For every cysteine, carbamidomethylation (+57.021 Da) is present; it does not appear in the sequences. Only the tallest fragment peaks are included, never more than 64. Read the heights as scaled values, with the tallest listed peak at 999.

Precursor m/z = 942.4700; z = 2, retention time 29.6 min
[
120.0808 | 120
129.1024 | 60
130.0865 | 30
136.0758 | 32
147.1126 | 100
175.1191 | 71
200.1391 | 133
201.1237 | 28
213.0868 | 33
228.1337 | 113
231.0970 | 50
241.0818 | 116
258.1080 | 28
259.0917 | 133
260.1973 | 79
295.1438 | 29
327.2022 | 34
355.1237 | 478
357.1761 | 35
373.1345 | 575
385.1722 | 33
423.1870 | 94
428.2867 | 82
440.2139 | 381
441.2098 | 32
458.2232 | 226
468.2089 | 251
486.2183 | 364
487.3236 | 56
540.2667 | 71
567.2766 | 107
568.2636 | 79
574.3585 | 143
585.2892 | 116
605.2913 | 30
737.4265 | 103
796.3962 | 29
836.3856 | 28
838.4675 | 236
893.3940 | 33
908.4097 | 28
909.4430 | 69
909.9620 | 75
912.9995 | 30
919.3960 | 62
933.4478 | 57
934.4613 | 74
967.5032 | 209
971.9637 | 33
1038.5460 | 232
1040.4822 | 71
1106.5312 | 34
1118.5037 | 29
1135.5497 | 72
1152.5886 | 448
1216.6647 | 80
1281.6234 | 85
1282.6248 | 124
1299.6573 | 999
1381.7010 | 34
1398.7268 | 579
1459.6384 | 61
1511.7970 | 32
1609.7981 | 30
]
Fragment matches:
- y(1), 147.1126
- y(2), 260.1973
- y(4), 487.3236
- y(5), 574.3585
- y(6), 737.4265
- y(7), 838.4675
- y(8), 967.5032
- y(9), 1038.5460
- y(10), 1152.5886
- y(11), 1299.6573
- y(12), 1398.7268
- y(13), 1511.7970
- b(2), 259.0917
- b(3), 373.1345
- b(4), 486.2183
- b(5), 585.2892
- y(1)-H2O, 129.1024
- y(1)-NH3, 130.0865
- y(10)-NH3, 1135.5497
- y(11)-NH3, 1282.6248
- y(12)-NH3, 1381.7010
- b(2)-H2O, 241.0818
- b(3)-H2O, 355.1237
- b(4)-H2O, 468.2089
- b(5)-H2O, 567.2766
- b(5)-NH3, 568.2636
- a(2), 231.0970
- a(4), 458.2232
- int NI-CO, 200.1391
- int NI, 228.1337
- int NIV, 327.2022
- int Q[Deamidated]NI, 357.1761
- imm. F, 120.0808
- imm. Y, 136.0758
Top hit: EQ[Deamidated]NIVFNAETYSNLIK
Confidence in the match: 90%
Competing matches: EQN[Deamidated]IVFNAETYSNLIK (10%)
Bonds covered: 13 of 15
Source protein: Leucine-rich PPR motif-containing protein, mitochondrial (LRPPRC, P42704)
Position in protein: 1060-1075
Measured neutral mass: 1882.925 Da
Order not shown by the fragments: E1-Q2, N13-L14

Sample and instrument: Organism: Homo sapiens. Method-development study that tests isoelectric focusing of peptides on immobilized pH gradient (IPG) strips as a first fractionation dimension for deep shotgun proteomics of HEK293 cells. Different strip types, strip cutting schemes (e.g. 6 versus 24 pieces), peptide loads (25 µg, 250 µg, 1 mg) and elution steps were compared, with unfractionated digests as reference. Protease: trypsin. Peptide fragmentation: HCD.